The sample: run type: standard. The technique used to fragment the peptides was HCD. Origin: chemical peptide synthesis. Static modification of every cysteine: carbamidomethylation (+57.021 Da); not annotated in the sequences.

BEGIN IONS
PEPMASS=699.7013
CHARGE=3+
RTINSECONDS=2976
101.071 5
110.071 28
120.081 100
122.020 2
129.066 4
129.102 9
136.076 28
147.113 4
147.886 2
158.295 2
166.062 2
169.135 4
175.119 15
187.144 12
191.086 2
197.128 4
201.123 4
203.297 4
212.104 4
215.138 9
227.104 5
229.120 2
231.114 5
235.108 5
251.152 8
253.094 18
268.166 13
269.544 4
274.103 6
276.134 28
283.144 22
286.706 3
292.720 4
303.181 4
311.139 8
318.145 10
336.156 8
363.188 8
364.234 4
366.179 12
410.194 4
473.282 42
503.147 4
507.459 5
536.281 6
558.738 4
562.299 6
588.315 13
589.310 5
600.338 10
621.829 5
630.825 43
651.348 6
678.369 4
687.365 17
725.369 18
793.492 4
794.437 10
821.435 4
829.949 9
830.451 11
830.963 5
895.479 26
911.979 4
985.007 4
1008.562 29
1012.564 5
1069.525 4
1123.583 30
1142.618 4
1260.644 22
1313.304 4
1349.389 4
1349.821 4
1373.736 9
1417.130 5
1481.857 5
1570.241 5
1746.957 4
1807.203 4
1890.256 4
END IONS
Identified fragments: y1 (175.12); y2 (303.18); y4 (473.28); y5 (588.32); y6 (725.37); y6++ (363.19); y8 (895.48); y9 (1008.56); y10 (1123.58); y10++ (562.30); y11 (1260.64); y11++ (630.83); y12 (1373.74); y12++ (687.37); y14++ (794.44); y15++ (829.95); y17++ (985.01); b2 (129.07); b3 (276.13); y7-NH3 (821.44); y11-H2O++ (621.83); y12-H2O++ (678.37); a2 (101.07); int. TI-CO (187.14); int. TI-H2O (197.13); int. DL-CO (201.12); int. TI (215.14); int. DL (229.12); int. YA (235.11); int. IH (251.15); int. HD (253.09); int. FY-CO (283.14); int. FY (311.14); int. YAT-H2O (318.15); int. YAT (336.16); int. IIH (364.23); int. IHD (366.18); immonium H (110.07); immonium F (120.08); immonium Y (136.08); y15++ iso1 (830.45)
Leading candidate: GAFYATIIHDLGLHDGIQR
Estimated probability: 0.99
Alternative assignments: none
Mods: none
Precursor error: +0.8 ppm
Share of listed intensity explained: 78%
Precursor neutral mass: 2096.082 Da
Order taken from the database: G1-A2, T6-I7, G12-L13, G16-I17